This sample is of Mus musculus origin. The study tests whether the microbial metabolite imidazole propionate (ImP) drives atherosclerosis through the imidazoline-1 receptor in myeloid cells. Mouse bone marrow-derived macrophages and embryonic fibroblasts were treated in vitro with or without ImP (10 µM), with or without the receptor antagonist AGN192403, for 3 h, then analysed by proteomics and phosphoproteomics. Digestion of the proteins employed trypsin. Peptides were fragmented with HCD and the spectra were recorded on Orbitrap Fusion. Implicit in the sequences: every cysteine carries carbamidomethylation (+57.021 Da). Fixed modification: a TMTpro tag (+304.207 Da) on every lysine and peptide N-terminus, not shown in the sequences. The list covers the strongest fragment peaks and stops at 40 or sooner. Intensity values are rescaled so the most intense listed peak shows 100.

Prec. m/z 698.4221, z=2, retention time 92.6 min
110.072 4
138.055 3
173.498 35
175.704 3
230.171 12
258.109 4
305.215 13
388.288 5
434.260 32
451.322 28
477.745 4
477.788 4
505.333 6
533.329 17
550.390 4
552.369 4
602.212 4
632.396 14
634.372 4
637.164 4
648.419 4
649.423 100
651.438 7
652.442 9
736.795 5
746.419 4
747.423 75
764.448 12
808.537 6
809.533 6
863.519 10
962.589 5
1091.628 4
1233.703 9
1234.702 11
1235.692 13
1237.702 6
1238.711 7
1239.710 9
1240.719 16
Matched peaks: 451.322 = y1 +K; 552.369 = y2 +T; 649.423 = y3 +P; 764.448 = y4 +D; 863.519 = y5 +V; 962.589 = y6 +V; 434.260 = b1 +E; 533.329 = b2 +V; 632.396 = b3 +V; 747.423 = b4 +D; 505.333 = a2; 305.215 = intact tag
Candidate: EVVDPTK
Estimated confidence: 99%
Formula: C50[13C]14H108N10[15N]4O19 | Calculated mass: 1394.8266 Da | Precursor error: +2.2 ppm | Explained intensity: 60% | Bonds covered: 6 of 6 | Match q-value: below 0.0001 | Source protein: Alpha-2-HS-glycoprotein (AHSG, P12763) | Position in protein: 212-218 | Organism: Bos taurus | Measured neutral mass: 1394.830 Da | Stretches of unproven order: none